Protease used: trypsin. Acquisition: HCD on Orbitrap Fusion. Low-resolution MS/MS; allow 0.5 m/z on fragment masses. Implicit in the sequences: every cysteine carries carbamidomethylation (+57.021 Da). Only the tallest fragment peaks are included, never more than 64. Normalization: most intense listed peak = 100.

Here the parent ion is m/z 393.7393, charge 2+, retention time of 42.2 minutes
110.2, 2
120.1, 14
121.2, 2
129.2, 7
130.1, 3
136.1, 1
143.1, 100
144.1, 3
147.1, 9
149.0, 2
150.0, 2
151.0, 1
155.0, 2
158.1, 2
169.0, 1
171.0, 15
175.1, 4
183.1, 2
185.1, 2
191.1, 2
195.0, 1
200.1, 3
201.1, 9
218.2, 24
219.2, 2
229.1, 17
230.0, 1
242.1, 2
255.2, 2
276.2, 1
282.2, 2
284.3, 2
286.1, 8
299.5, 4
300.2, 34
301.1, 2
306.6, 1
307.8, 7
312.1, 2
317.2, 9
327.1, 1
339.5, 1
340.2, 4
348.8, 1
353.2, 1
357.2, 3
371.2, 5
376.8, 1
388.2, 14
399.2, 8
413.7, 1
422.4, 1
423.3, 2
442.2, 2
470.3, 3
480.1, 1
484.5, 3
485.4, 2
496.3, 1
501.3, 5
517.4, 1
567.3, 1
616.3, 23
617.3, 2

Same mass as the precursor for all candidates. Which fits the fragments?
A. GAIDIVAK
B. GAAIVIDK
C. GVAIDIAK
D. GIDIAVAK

Candidate D. The number of matched b and y ions is 7 for A, 3 for B, 2 for C and 11 for D.

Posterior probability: 98%
What each peak is: a2 = 143.1, y1 = 147.1, b2 = 171.0, y2-18 = 200.1, y2-17 = 201.1, y2 = 218.2, b3 = 286.1, y3-17 = 300.2, y3 = 317.2, y4 = 388.2, b4 = 399.2, b5 = 470.3, y5 = 501.3, y6 = 616.3, y6 13C = 617.3